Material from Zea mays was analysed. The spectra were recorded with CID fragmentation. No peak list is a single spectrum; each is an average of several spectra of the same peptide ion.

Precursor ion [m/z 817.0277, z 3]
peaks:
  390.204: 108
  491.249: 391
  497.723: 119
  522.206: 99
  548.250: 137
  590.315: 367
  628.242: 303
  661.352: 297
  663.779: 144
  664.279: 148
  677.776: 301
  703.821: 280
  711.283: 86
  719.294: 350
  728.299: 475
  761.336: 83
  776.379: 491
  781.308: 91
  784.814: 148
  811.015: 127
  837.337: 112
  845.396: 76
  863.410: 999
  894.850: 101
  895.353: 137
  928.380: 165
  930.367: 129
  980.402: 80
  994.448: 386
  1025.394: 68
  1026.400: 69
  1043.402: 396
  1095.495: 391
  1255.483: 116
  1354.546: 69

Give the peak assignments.
863.410 (y8+) | 776.379 (y7+) | 728.299 (b13++) | 1043.402 (b9+) | 491.249 (y4+) | 1095.495 (y10+) | 994.448 (y9+) | 590.315 (y5+) | 719.294 (b13-H2O++) | 628.242 (b11++) | 677.776 (b12++) | 661.352 (y6+) | 703.821 (y13++) | 928.380 (b8+) | 784.814 (b14-H2O++) | 548.250 (y10++) | 895.353 (b16++ 13C) | 930.367 (b17++) | 811.015 (prec-H2O+++) | 497.723 (y9++) | 1255.483 (b11+) | 837.337 (b15++) | 390.204 (y3+) | 894.850 (b16++) | 522.206 (b9++) | 781.308 (b7+) | 761.336 (y14++) | 845.396 (y8-H2O+) | 1026.400 (b9-H2O+ 13C) | 1354.546 (b12+) | 1025.394 (b9-H2O+)

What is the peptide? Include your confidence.
ENSQHNAFDPDVTMSDAVTNTR
Conf.: high
Not ruled out: -

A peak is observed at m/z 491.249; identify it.
m/z 491.249 corresponds to y4+, i.e. the last 4 residues (TNTR), charge 1+.

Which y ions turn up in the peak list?
y3, y4, y5, y6, y7, y8, y9, y10, y13 and y14.

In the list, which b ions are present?
b7, b8, b9, b11, b12, b13, b15, b16 and b17.